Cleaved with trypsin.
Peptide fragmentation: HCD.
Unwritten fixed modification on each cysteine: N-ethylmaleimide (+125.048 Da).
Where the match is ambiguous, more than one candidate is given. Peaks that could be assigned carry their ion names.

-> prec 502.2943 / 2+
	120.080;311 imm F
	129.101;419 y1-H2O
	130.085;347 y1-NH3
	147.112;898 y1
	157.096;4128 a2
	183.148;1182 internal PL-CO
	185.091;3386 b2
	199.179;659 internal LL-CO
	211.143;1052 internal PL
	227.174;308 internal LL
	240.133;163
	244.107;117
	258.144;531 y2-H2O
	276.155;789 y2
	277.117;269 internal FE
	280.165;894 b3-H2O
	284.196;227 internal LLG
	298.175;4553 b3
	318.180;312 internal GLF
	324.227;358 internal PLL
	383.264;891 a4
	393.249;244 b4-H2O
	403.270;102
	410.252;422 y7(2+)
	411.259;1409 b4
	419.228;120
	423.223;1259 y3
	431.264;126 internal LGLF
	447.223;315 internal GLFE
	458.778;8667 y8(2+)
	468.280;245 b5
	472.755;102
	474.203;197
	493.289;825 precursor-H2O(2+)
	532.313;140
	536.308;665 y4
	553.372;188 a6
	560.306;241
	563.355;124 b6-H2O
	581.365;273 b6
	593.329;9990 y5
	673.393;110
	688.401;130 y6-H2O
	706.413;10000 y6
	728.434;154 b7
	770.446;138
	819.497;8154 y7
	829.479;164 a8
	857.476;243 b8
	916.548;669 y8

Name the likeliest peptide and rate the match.
SPLLGLFEK (very high)

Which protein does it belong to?
Rab GDP dissociation inhibitor (Rt10032_c05g2291, A0A511KFS5, Rhodotorula toruloides), residues 127 to 135 (shared; other genes: 2).

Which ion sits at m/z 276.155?
m/z 276.155: y2, the last 2 residues (EK), charge 1+.

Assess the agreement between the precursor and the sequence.
The computed m/z is 502.2948; the error is therefore -0.9 ppm.

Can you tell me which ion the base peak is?
The annotation at m/z 706.413 is y6, which stands for the last 6 residues (LGLFEK), charge 1+.